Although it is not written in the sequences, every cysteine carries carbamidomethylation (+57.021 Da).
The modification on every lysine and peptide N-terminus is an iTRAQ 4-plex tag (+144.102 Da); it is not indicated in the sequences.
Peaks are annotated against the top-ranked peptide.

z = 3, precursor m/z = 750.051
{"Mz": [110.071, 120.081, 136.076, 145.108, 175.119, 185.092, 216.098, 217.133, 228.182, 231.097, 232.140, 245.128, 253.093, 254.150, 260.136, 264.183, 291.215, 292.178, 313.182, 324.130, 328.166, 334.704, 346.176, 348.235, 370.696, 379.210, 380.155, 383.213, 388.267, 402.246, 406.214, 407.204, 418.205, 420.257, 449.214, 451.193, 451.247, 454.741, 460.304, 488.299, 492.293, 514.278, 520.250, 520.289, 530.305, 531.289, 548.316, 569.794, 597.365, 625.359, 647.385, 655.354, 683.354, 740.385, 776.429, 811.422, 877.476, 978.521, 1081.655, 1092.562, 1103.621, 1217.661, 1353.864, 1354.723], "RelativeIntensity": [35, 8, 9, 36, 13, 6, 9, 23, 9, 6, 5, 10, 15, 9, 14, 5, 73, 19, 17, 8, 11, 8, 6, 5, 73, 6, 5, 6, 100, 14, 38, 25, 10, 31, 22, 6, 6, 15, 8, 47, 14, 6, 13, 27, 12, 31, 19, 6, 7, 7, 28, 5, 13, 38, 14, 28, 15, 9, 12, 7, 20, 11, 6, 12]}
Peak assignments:
y1 +K: 291.215
y2 +E: 420.257
y3 +Q: 548.316
y4 +V: 647.385
y5 +E: 776.429
y6 +T: 877.476
y7 +T: 978.521
y8 +N: 1092.562
b1 +F: 292.178
b3 +PV: 488.299
b4 +H: 625.359
b4²⁺: 313.182
b5 +D: 740.385
b5²⁺: 370.696
b6 +A: 811.422
b6²⁺: 406.214
b7²⁺ +P: 454.741
y2-H2O: 402.246
y3-H2O: 530.305
y3-NH3: 531.289
b9-H2O²⁺: 569.794
a1: 264.183
a3: 460.304
a4: 597.365
internal-TN: 216.098
internal-PF-CO: 217.133
internal-TE: 231.097
internal-PF: 245.128
internal-HD: 253.093
internal-HDA: 324.130
internal-PFT-H2O: 328.166
internal-PFT: 346.176
internal-PVHD: 449.214
internal-PVHDA: 520.250
Imm-H: 110.071
Imm-F: 120.081
tag ion: 145.108
Candidate peptides:
1. FPVHDAPFTNTTEVQEK	99%
Calculated monoisotopic mass: 2247.1415 Da
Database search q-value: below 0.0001
From protein: Stabilizer of axonemal microtubules 1 (Saxo1, B1AXP3)
Protein positions: 263-279
Species: Mus musculus
Precursor neutral mass: 2247.131 Da

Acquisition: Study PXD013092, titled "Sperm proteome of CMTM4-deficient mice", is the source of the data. The origin of the sample is Mus musculus. Experimental condition: material: sperm; itraq mix: Cmtm4 knockout and wild type. The protein sample was treated with trypsin for digestion. Acquisition was done on Q Exactive.